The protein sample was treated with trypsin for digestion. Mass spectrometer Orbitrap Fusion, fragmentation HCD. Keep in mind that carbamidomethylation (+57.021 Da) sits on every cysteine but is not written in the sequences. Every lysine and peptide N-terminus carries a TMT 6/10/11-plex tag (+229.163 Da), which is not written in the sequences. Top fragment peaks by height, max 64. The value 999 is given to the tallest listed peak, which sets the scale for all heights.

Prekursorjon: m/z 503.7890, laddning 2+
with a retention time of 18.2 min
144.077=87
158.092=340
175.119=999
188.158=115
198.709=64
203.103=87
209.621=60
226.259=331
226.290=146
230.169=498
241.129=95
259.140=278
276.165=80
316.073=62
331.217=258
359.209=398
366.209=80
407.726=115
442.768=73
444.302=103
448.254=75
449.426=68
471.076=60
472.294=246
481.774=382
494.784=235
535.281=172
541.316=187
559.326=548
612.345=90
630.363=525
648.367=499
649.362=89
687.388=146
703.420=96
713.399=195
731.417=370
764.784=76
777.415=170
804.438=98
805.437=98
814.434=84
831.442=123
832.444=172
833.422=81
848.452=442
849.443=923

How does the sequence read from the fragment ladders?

Precursor m/z 503.7890, charge 2+, neutral mass 1005.563 Da.

The y-ion series, read from the C-terminus, with a start of 19.018 (water plus a proton):
y1 175.119: +156.101 = R
y2 276.165: +101.046 = T
y4 448.254: +172.089 = a gap (could be A + T, in either order)
y5 535.281: +87.027 = S
y6 648.367: +113.086 = L/I
MH+ minus the last y ion: 358.20 = E with the terminal +229.16

With a proton (1.007) as the starting point, the b ladder from the N-terminus reads:
b1 359.209: +358.202 = E with the terminal +229.16
b2 472.294: +113.085 = L/I
b3 559.326: +87.032 = S
b4 630.363: +71.037 = A
b5 731.417: +101.054 = T
From the last b ion to the whole peptide (MH+ - H2O): 257.14 = a gap (could be R + T, in either order)

Answer: the peptide is ELSATTR, with calculated mass 1005.566 Da. The mass differences alone cannot distinguish L from I.

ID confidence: secure
Peak identities: y1-NH3 = 158.092; y1 = 175.119; int TT = 203.103; whole tag = 230.169; y2-NH3 = 259.140; y2 = 276.165; a1 = 331.217; b1 = 359.209; a2 = 444.302; y4 = 448.254; b2 = 472.294; precursor-H2O²⁺ = 494.784; y5 = 535.281; b3-H2O = 541.316; b3 = 559.326; b4-H2O = 612.345; b4 = 630.363; y6 = 648.367; a5 = 703.420; b5-H2O = 713.399; b5 = 731.417